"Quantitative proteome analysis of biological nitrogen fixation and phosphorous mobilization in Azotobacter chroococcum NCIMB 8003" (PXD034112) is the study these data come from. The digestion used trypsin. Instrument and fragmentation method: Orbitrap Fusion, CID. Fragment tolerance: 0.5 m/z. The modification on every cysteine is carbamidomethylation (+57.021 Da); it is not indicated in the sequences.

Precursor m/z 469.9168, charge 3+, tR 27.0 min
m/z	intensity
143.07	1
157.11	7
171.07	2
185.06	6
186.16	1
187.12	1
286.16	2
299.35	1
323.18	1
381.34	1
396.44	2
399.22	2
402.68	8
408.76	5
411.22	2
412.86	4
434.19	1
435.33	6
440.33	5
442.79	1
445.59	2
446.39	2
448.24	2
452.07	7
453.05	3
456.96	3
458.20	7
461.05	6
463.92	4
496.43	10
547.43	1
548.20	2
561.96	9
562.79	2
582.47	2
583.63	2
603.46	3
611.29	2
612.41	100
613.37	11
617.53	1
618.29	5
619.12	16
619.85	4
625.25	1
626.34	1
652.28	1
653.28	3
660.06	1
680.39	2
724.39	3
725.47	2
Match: AITMTEAAAHHVR 99%
Mods: none | Theoretical neutral mass: 1406.7089 Da | Precursor mass error: +14.0 ppm | Explained intensity: 56% | Bonds covered: 5 of 12 | Neutral mass: 1406.729 Da | Order taken from the database: A1-I2, E6-A8, A9-R13
Peak assignments: b2 (185.06), b3 (286.16), b4-H2O (399.22), y11-H2O+++ (402.68), y8++ (445.59), y9++ (496.43), y10++ (561.96), y11++ (612.41), y5 (619.12)